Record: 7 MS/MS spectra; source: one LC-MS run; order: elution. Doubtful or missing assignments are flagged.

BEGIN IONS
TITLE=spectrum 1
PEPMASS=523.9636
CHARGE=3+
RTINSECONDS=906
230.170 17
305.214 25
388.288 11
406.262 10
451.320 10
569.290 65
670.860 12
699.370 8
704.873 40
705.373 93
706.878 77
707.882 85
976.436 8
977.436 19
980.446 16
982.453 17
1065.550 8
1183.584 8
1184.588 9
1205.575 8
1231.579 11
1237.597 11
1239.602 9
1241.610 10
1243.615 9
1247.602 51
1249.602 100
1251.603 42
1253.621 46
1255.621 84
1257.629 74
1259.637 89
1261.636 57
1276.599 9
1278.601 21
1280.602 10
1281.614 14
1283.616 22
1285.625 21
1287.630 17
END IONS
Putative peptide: no confident match
Measured neutral mass: 1568.869 Da

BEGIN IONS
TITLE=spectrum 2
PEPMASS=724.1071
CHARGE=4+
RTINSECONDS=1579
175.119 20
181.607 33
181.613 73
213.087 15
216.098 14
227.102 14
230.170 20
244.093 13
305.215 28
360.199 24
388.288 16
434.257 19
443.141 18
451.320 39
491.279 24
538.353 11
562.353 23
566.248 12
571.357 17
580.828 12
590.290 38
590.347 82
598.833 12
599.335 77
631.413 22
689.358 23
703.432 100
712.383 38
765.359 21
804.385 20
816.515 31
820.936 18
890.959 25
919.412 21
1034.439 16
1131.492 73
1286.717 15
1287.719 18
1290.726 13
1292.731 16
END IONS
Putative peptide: [+304.2071]-EGVILTNESAASTGQPDN[+0.9840]DVTEGQR (99%)
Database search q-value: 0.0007; Protein: RNA cytosine C(5)-methyltransferase NSUN2 (NSUN2, Q08J23); Protein's organism: Homo sapiens; Measured neutral mass: 2892.399 Da; Stretches of unproven order: T6-Q15, T21-E22, G23-Q24
Peak identities:
  703.432 b4
  590.347 b3
  1131.492 y10
  590.290 y5
  816.515 b5
  305.215 intact tag
  491.279 b2
  360.199 y3
  689.358 y6
  562.353 a3
  919.412 y8
  804.385 y7
  175.119 y1
  434.257 b1
  443.141 int. PDN[+0.9840]D
  1034.439 y9
  213.087 int. PD
  216.098 int. TN
  244.093 int. NE
  566.248 y10(2+)

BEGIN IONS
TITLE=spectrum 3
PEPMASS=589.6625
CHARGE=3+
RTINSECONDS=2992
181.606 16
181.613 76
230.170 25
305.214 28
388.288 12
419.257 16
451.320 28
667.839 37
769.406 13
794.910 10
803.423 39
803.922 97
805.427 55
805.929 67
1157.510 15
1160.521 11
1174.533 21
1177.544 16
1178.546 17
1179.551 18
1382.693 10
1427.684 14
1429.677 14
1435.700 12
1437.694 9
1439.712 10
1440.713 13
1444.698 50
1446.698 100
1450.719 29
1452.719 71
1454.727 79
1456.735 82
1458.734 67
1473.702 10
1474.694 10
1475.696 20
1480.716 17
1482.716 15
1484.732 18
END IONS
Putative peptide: no peptide assigned
Measured neutral mass: 1765.966 Da

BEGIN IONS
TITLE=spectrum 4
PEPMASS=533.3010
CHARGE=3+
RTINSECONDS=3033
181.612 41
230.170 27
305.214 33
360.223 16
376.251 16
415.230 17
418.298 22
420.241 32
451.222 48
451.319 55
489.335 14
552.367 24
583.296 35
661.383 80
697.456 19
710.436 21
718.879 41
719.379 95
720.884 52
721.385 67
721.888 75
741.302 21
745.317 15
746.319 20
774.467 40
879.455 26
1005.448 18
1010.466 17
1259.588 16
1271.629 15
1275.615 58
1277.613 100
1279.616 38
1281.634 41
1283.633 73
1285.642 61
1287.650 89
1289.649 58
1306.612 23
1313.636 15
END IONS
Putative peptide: [+304.2071]-LC[+57.0215]VSDVFK[+304.2071] plus a sodium ion in place of a proton (+21.982 Da), site not determined (35%)
Measured neutral mass: 1596.881 Da
Peak identities:
  451.319 y1
  305.214 intact tag
  418.298 b1
  697.456 y3

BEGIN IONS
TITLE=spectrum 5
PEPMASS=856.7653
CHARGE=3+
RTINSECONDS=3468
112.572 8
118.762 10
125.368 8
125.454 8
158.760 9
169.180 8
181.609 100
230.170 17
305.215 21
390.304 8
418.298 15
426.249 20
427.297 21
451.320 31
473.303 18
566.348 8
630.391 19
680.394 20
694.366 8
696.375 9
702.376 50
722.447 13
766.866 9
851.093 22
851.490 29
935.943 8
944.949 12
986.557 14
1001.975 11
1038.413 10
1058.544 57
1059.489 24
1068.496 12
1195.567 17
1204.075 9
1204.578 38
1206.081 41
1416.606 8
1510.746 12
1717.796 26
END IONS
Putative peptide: [+304.2071]-IFDLQDWTQEDERDK[+304.2071] with a sodium ion in place of a proton (+21.982 Da) (unlocalised) (90%)
Protein: Succinate--CoA ligase [ADP-forming] subunit beta, mitochondrial (SUCLA2, Q9P2R7); Protein's organism: Homo sapiens; Measured neutral mass: 2567.274 Da
Peak identities:
  1058.544 b6
  451.320 y1
  851.490 y4
  1717.796 b11
  1059.489 b14(2+)
  851.093 precursor-NH3(3+)
  305.215 intact tag
  426.249 y4(2+)
  680.394 b3
  418.298 b1
  722.447 y3
  1510.746 y9
  944.949 y12(2+)
  1001.975 b13(2+)
  566.348 y2
  935.943 y12-H2O(2+)
  390.304 a1

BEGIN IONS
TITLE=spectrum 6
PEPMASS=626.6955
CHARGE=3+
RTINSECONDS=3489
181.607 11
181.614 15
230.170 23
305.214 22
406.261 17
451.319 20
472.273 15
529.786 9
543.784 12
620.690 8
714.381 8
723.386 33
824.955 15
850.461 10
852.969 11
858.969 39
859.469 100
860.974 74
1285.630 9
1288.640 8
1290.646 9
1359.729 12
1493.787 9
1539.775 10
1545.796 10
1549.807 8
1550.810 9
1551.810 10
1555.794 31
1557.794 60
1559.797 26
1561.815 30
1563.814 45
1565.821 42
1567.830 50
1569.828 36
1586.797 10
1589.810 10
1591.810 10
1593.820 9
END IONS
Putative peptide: [+304.2071]-TISSLEEIVEK[+304.2071] plus a sodium ion in place of a proton (+21.982 Da), site not determined (30%)
Measured neutral mass: 1877.065 Da
Peak identities:
  305.214 intact tag
  451.319 y1
  406.261 b1
  472.273 y5(2+)
  1359.729 y9
  620.690 precursor-H2O(3+)

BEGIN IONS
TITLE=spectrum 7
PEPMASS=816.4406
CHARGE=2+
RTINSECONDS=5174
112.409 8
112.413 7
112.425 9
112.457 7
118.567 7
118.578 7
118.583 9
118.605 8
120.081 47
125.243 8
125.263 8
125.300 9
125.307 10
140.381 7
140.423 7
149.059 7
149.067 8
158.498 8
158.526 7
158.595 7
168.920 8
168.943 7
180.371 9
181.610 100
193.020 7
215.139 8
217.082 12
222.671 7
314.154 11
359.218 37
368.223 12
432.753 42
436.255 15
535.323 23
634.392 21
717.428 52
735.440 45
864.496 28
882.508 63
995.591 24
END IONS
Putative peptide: [+304.2071]-MVVTFLMSALES (99%)
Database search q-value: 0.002; Protein: General transcription factor II-I (GTF2I, P78347); Protein's organism: Homo sapiens; Measured neutral mass: 1630.867 Da; Specificity: one end was not made by the enzyme; Stretches of unproven order: M7-S12
Peak identities:
  882.508 b5
  717.428 b4-H2O
  120.081 Imm-F
  735.440 b4
  864.496 b5-H2O
  995.591 b6
  535.323 b2
  634.392 b3
  436.255 b1
  217.082 y2-H2O

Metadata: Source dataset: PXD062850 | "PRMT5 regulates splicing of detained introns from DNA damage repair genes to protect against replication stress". Sample: Homo sapiens. Sample conditions: material: Merkel cell carcinoma cells. Proteins were subjected to digestion with trypsin. Setup: Orbitrap Eclipse, HCD.